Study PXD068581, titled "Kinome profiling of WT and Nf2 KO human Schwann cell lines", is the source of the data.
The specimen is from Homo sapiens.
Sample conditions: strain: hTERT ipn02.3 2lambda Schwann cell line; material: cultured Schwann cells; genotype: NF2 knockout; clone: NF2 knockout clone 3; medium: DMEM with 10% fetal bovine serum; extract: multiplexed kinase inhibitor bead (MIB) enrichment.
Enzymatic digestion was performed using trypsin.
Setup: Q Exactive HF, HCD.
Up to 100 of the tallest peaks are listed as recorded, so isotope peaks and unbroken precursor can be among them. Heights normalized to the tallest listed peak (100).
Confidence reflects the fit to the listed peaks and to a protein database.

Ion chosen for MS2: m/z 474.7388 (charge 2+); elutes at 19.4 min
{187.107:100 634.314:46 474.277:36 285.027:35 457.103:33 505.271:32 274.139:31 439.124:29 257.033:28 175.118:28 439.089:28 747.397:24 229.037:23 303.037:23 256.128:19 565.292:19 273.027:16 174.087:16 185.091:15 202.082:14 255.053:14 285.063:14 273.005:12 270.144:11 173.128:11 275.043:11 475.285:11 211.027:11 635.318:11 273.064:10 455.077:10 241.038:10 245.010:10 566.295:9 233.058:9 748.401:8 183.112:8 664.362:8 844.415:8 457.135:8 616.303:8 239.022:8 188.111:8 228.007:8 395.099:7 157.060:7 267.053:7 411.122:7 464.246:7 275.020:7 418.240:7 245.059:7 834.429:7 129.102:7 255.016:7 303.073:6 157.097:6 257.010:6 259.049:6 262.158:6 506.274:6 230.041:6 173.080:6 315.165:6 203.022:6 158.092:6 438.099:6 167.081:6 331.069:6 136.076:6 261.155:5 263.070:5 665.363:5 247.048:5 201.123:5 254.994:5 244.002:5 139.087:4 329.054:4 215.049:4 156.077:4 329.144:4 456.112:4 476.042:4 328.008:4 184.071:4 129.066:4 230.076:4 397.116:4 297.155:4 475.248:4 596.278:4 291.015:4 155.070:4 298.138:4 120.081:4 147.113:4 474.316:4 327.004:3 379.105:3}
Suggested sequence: NSLESSGVR
ID confidence: 99%
Modifications: none; Mass error: -4.4 ppm; Matched intensity: 20%; Bonds covered: 6 of 8; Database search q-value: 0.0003; Protein's organism: Homo sapiens; Residues whose order the peaks leave open: S6-V8
Peak annotations:
- y1, 175.12
- y4, 418.24
- y5, 505.27
- y6, 634.31
- y7, 747.40
- y8, 834.43
- b2, 202.08
- b3, 315.17
- y1-NH3, 158.09
- y6-H2O, 616.30
- b2-H2O, 184.07
- b3-H2O, 297.16
- b3-NH3, 298.14
- a2, 174.09
- y5 isotope, 506.27
- y6 isotope, 635.32
- y7 isotope, 748.40